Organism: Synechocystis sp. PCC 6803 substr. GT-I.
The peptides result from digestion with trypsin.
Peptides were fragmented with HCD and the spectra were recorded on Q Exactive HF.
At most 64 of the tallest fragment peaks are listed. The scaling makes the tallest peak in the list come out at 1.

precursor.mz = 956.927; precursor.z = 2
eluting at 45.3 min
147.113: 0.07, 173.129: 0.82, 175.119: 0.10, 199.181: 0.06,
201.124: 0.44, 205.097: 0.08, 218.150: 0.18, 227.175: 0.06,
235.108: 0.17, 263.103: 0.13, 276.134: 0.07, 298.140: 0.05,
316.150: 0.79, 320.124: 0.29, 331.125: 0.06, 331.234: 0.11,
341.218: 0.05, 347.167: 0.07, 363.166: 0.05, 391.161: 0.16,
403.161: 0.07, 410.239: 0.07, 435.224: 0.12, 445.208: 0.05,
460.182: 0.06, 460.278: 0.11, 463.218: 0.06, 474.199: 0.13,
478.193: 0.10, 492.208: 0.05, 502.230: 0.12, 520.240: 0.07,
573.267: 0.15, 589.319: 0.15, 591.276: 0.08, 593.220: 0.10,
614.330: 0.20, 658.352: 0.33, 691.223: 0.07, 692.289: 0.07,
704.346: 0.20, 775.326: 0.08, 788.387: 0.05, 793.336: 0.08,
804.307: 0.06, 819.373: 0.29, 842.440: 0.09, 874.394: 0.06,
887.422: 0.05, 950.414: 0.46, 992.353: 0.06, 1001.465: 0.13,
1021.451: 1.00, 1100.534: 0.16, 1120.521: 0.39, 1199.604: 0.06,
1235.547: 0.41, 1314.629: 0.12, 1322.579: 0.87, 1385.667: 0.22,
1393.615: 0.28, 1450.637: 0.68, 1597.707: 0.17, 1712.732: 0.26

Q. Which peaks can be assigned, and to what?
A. 147.11 [y1 +K], 218.15 [y2 +A], 331.23 [y3 +I], 460.28 [y4 +E], 589.32 [y5 +E], 704.35 [y6 +D], 819.37 [y7 +D], 950.41 [y8 +M], 1021.45 [y9 +A], 1120.52 [y10 +V], 1235.55 [y11 +D], 1322.58 [y12 +S], 1393.62 [y13 +A], 1450.64 [y14 +G], 1597.71 [y15 +F], 1712.73 [y16 +D], 201.12 [b2 +TV], 316.15 [b3 +D], 463.22 [b4 +F], 520.24 [b5 +G], 591.28 [b6 +A], 793.34 [b8 +SD], 298.14 [b3-H2O], 445.21 [b4-H2O], 502.23 [b5-H2O], 573.27 [b6-H2O], 775.33 [b8-H2O], 874.39 [b9-H2O], 173.13 [a2], 435.22 [a4], 205.10 [internal FG], 235.11 [internal DF-CO], 263.10 [internal DF], 276.13 [internal FGA], 320.12 [internal DFG], 331.13 [internal GASD], 363.17 [internal FGAS], 391.16 [internal DFGA]

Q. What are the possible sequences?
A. TVDFGASDVAMDDEEIAK (99%)

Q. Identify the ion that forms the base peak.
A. The signal at m/z 1021.451 corresponds to y9, namely the last 9 residues (AMDDEEIAK), charge 1+.

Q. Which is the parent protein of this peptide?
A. Phosphate-binding protein (pstS, Q55199), residues 108 to 125.

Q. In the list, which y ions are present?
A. y1, y2, y3, y4, y5, y6, y7, y8, y9, y10, y11, y12, y13, y14, y15 and y16.